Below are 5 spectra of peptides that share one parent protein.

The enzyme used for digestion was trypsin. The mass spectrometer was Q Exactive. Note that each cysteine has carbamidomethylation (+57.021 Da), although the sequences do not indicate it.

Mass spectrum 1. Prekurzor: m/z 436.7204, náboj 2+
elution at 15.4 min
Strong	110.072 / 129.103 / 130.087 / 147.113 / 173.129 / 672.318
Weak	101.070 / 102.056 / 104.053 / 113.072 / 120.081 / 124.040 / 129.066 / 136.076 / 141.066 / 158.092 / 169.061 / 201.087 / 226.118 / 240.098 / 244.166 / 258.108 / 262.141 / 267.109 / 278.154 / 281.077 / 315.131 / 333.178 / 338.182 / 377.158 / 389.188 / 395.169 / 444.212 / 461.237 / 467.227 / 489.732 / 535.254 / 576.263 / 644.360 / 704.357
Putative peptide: SLHEQMK
How sure: 0.99
Assigned peaks:
* 101.070 = Q immonium
* 102.056 = E immonium
* 104.053 = M immonium
* 110.072 = H immonium
* 129.103 = y1-H2O
* 130.087 = y1-NH3
* 147.113 = y1
* 173.129 = a2
* 240.098 = internal EQ-H2O
* 258.108 = internal EQ
* 267.109 = internal HE
* 278.154 = y2
* 338.182 = b3
* 377.158 = internal HEQ-H2O
* 389.188 = y3-NH3
* 395.169 = internal HEQ
* 467.227 = b4
* 535.254 = y4
* 672.318 = y5

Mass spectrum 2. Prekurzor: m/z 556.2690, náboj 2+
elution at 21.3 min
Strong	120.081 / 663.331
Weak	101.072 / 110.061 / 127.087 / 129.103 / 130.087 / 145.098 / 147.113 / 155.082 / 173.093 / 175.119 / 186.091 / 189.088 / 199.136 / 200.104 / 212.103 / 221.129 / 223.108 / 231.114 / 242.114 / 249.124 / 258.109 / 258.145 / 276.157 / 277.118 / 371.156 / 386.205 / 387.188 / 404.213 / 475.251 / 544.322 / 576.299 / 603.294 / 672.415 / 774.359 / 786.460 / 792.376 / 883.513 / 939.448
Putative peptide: ATFESTAQEK
How sure: 0.99
Assigned peaks:
* 101.072 = Q immonium
* 120.081 = F immonium
* 129.103 = y1-H2O
* 130.087 = y1-NH3
* 145.098 = a2
* 147.113 = y1
* 155.082 = b2-H2O
* 173.093 = b2
* 189.088 = internal ST
* 200.104 = internal AQ
* 221.129 = internal TF-CO
* 231.114 = internal TF-H2O
* 249.124 = internal TF
* 258.109 = internal QE
* 258.145 = y2-H2O
* 276.157 = y2
* 277.118 = internal FE
* 386.205 = y3-H2O
* 387.188 = y3-NH3
* 404.213 = y3
* 475.251 = y4
* 576.299 = y5
* 663.331 = y6
* 774.359 = y7-H2O
* 792.376 = y7
* 939.448 = y8
Probably co-isolated: IDPNKNALAR, 2+, precursor 556.32. Ions: y1 175.119, y5 544.322, y6 672.415, y7 786.460, y8 883.513

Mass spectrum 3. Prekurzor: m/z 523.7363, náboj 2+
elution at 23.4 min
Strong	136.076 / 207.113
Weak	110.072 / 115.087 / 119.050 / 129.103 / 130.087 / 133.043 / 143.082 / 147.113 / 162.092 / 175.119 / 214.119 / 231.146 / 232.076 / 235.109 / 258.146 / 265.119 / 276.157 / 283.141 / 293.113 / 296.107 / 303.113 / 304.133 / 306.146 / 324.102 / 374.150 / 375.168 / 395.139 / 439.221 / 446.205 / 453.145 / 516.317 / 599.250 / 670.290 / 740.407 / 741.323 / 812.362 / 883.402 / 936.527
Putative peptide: YAAAACYEK
How sure: 0.99
Assigned peaks:
* 115.087 = internal AA-CO
* 129.103 = y1-H2O
* 130.087 = y1-NH3
* 133.043 = C(cam) immonium
* 136.076 = Y immonium
* 143.082 = internal AA
* 147.113 = y1
* 207.113 = a2
* 214.119 = internal AAA
* 232.076 = internal AC
* 235.109 = b2
* 258.146 = y2-H2O
* 265.119 = internal YE-CO
* 276.157 = y2
* 293.113 = internal YE
* 296.107 = internal CY-CO
* 303.113 = internal AAC
* 306.146 = b3
* 324.102 = internal CY
* 374.150 = internal AAAC
* 395.139 = internal ACY
* 439.221 = y3
* 453.145 = internal CYE
* 599.250 = y4
* 670.290 = y5
* 741.323 = y6
* 812.362 = y7
* 883.402 = y8

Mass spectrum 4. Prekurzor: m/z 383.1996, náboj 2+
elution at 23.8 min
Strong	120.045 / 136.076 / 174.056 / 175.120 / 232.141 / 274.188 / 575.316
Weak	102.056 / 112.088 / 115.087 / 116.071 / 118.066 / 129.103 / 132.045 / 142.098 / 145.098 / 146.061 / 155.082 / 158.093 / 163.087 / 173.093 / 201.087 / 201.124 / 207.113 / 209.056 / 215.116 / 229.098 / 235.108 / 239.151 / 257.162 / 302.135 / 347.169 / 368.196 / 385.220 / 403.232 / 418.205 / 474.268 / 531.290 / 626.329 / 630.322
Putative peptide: AYLADGR
How sure: 0.98
Assigned peaks:
* 112.088 = R-NH3 immonium
* 136.076 = Y immonium
* 158.093 = y1-NH3
* 175.120 = y1
* 207.113 = a2
* 215.116 = y2-NH3
* 232.141 = y2
* 235.108 = b2
* 347.169 = y3
* 418.205 = y4
* 531.290 = y5

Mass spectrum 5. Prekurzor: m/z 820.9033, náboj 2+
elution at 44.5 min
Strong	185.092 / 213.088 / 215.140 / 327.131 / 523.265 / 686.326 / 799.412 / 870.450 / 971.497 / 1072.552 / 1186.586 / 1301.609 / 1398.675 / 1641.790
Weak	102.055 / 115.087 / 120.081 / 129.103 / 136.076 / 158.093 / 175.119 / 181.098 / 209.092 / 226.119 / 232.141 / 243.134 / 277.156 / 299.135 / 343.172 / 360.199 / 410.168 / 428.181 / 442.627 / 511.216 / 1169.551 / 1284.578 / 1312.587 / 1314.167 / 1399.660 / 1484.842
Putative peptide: LEPDNTTALYYQGR
How sure: 0.99
Assigned peaks:
* 102.055 = E immonium
* 136.076 = Y immonium
* 158.093 = y1-NH3
* 175.119 = y1
* 185.092 = internal PD-CO
* 213.088 = internal PD
* 215.140 = a2
* 232.141 = y2
* 243.134 = b2
* 277.156 = internal LY
* 327.131 = internal PDN
* 343.172 = y3-NH3
* 360.199 = y3
* 428.181 = internal PDNT
* 523.265 = y4
* 686.326 = y5
* 799.412 = y6
* 870.450 = y7
* 971.497 = y8
* 1072.552 = y9
* 1169.551 = y10-NH3
* 1186.586 = y10
* 1284.578 = y11-NH3
* 1301.609 = y11
* 1398.675 = y12

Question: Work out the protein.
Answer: Restriction endonuclease type IV Mrr domain-containing protein (HMPREF9195_01052, A0AA87NM58, Treponema medium).

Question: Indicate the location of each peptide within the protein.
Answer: AYLADGR (72-78), ATFESTAQEK (92-101), LEPDNTTALYYQGR (198-211), YAAAACYEK (281-289), SLHEQMK (404-410).

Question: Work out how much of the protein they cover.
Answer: The coverage comes to 47 of 456 residues, or 10%.